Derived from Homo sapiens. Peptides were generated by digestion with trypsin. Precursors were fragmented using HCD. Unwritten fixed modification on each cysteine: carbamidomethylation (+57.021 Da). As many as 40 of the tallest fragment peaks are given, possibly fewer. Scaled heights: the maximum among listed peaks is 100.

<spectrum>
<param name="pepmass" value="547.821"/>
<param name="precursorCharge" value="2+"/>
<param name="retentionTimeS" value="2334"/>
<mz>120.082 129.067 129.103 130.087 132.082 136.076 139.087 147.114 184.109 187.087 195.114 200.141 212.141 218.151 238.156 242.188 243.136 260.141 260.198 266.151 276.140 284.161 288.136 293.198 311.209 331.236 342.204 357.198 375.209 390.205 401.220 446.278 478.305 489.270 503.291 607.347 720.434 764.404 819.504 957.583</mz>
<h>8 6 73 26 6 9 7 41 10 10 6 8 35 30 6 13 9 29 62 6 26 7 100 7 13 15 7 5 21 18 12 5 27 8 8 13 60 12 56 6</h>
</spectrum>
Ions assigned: 120.082 [immonium F], 129.103 [y1-H2O+], 130.087 [y1-NH3+], 147.114 [y1+], 200.141 [y2-H2O+], 212.141 [b2-CH4SO+], 218.151 [y2+], 243.136 [internal-LE], 276.140 [b2+], 311.209 [b3-CH4SO+], 331.236 [y3+], 342.204 [internal-VLE], 357.198 [b3-H2O+], 375.209 [b3+], 390.205 [internal-LEF], 478.305 [y4+], 489.270 [internal-VLEF], 503.291 [internal-LEFL], 607.347 [y5+], 720.434 [y6+], 764.404 [b6+], 819.504 [y7+]
Top hit: M(ox)KVLEFLAK - very high
Mods: oxidation on M1
Calculated monoisotopic mass: 1093.6206 Da
Backbone bonds with an ion: 7 of 8
Residues the ladder does not order: M1-K2